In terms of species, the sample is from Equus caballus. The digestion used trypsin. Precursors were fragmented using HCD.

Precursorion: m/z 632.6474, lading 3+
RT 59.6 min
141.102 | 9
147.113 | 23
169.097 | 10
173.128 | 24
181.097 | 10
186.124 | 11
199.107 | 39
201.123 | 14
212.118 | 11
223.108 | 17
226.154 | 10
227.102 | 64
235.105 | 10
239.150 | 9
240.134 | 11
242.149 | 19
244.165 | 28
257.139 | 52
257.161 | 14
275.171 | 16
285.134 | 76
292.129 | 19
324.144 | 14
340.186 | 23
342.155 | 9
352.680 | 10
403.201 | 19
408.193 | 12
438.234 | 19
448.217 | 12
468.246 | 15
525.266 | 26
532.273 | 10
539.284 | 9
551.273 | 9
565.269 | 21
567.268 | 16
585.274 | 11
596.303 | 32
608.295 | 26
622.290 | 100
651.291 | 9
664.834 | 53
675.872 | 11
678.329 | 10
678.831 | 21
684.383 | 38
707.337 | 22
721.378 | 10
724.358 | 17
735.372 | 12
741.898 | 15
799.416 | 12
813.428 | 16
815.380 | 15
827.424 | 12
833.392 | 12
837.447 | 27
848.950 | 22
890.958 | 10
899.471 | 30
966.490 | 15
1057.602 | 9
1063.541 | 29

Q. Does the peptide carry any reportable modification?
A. The answer is no.

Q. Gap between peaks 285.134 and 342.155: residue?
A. The step is 57.021; glycine (G) has residue mass 57.021 and matches it.

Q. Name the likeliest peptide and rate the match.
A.
1) HFGKDFTPELQASYQK - 0.99

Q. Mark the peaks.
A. y1 at 147.11, y2 at 275.17, y3 at 438.23, y4 at 525.27, y5 at 596.30, y6 at 724.36, y7 at 837.45, y8 at 966.49, y9 at 1063.54, y9(2+) at 532.27, b2 at 285.13, b3 at 342.16, b5 at 585.27, b7 at 833.39, y2-H2O at 257.16, y6-NH3 at 707.34, b3-H2O at 324.14, b5-H2O at 567.27, b7-H2O at 815.38, b7-H2O(2+) at 408.19, a2 at 257.14, internal PEL at 340.19, internal FGKD at 448.22, internal PELQ at 468.25, internal PELQA at 539.28

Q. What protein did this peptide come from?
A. Hemoglobin subunit beta (HBB, P02062), residues 117 to 132.

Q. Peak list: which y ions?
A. y1, y2, y3, y4, y5, y6, y7, y8 and y9.